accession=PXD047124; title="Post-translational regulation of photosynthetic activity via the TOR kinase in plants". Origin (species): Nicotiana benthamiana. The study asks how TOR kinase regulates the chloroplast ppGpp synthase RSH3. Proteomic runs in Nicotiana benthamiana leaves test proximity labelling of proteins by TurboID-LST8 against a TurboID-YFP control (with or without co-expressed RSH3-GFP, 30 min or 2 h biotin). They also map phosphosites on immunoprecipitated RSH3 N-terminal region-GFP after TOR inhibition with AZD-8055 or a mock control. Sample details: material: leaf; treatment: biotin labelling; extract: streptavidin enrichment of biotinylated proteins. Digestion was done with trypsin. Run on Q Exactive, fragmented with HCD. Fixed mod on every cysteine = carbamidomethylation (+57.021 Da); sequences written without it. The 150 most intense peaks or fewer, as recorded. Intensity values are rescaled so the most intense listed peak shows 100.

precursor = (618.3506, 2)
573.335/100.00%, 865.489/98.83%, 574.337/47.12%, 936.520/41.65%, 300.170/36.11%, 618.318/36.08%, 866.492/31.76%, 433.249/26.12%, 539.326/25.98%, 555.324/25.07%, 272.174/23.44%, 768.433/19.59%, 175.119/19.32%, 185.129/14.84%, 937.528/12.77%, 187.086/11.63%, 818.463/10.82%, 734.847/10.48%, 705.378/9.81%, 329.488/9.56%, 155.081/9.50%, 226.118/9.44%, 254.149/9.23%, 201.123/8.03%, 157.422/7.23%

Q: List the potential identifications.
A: LWAPGATPVAPR
Conf.: high, 99%
Alternatives: none in contention

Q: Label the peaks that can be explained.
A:
  175.119 y1
  272.174 y2
  539.326 y5
  768.433 y8
  865.489 y9
  433.249 y9++
  936.520 y10
  300.170 b2
  155.081 internal PG
  226.118 internal APG
  866.492 y9 isotope
  937.528 y10 isotope

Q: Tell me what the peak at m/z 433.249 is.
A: The peak at m/z 433.249 is y9++: the last 9 residues (PGATPVAPR), charge 2+.

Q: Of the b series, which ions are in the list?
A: b2.

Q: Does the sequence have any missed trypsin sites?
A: The peptide contains none.